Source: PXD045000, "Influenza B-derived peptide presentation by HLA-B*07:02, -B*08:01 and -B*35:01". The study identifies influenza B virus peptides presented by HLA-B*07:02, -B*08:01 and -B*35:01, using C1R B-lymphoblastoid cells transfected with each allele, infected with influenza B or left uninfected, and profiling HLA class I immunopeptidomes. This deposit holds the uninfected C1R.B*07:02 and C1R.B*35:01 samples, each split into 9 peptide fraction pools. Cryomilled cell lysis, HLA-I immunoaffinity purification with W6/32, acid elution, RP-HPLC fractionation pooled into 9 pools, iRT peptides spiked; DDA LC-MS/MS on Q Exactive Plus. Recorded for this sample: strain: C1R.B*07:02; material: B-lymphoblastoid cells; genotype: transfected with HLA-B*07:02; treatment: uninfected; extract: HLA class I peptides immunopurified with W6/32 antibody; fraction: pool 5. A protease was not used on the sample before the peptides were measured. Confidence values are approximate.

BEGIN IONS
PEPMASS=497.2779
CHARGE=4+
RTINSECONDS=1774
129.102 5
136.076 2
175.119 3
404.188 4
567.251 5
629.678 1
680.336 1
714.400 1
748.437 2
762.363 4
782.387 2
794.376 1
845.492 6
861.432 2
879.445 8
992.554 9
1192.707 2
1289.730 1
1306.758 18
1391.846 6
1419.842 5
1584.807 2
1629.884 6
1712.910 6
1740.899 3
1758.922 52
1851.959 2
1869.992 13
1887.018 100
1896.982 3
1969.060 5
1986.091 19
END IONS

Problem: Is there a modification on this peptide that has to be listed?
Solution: None to report.

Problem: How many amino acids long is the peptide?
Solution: Residue count: 16.

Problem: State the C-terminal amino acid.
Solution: The residue is arginine (R).

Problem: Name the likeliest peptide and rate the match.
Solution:
- VKEAIRRLPENLYNDR | very high, 99%

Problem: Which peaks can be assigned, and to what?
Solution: 1887.018 y15; 1758.922 y14; 1986.091 precursor; 1306.758 b11; 1869.992 y15-NH3; 1391.846 a12; 1629.884 y13; 567.251 y4; 1419.842 b12; 404.188 y3; 1740.899 y14-H2O; 175.119 y1; 136.076 imm Y; 1192.707 b10; 1289.730 b11-NH3; 629.678 y15(3+); 680.336 y5; 794.376 y6

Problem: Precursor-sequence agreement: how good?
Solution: Against the calculated m/z of 497.2774, the error is +0.9 ppm.